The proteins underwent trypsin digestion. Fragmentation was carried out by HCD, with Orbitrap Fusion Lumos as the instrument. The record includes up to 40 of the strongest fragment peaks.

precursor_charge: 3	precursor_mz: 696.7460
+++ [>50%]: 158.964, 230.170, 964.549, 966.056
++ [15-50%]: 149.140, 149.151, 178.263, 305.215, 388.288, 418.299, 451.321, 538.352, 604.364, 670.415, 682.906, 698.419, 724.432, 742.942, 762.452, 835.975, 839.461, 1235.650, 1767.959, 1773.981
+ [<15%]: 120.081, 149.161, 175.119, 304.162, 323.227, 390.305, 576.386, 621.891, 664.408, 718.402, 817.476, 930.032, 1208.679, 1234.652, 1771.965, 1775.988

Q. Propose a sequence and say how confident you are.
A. [+304.2071]-IADNVK[+304.2071]DWSK[+304.2071]
ID confidence: high

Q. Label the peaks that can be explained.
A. 451.321: y1+; 604.364: b3+; 724.432: y3+; 305.215: whole tag; 682.906: b7++; 418.299: b1+; 538.352: y2+; 742.942: y7++; 839.461: y4+; 835.975: y9++; 718.402: b4+; 817.476: b5+; 390.305: a1+

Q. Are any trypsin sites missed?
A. n = 1; after K6.

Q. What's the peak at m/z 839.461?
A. For m/z 839.461, the assignment is y4+: the last 4 residues (DWSK), charge 1+.

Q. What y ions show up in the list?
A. y1, y2, y3, y4, y7 and y9.

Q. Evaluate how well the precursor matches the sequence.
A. The theoretical m/z is 696.7472, which gives an error of -1.7 ppm.